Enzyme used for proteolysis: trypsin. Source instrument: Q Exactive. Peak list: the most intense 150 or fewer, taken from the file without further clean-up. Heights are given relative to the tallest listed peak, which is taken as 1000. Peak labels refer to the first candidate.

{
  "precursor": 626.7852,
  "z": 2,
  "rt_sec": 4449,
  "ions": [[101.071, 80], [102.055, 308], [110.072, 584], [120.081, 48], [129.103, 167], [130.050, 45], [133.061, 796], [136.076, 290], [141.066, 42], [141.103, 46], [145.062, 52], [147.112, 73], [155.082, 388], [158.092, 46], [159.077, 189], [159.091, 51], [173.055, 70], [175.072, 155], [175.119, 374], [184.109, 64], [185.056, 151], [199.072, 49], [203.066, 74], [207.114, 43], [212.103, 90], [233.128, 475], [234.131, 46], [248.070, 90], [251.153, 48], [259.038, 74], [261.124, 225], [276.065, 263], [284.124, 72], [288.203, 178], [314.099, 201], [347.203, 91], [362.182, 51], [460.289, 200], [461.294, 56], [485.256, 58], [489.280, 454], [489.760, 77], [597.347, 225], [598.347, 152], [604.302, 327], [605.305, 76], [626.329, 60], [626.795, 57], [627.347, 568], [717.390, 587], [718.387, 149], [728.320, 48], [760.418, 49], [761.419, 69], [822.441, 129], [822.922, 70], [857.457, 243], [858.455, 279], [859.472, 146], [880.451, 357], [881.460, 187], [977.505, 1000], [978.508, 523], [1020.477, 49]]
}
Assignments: imm. Y = 136.076 | y1-NH3 = 158.092 | y1 = 175.119 | a2 = 248.070 | b2 = 276.065 | y4 = 489.280 | y5 = 604.302 | y5 isotope = 605.305 | y6 = 717.390 | y7 = 880.451 | y7 isotope = 881.460 | y8 = 977.505 | y8 isotope = 978.508
Candidates:
* DC[Carbamidomethyl]PYLDTVNR - very strong, 99%
Modifications: carbamidomethylation on C2
Chemical formula: C52H81N15O19S
Theoretical neutral mass: 1251.5554 Da
Error: +0.4 ppm
Intensity explained: 37%
Bonds covered: 6 of 9
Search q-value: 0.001
Order not shown by the fragments: D1-C2, T7-N9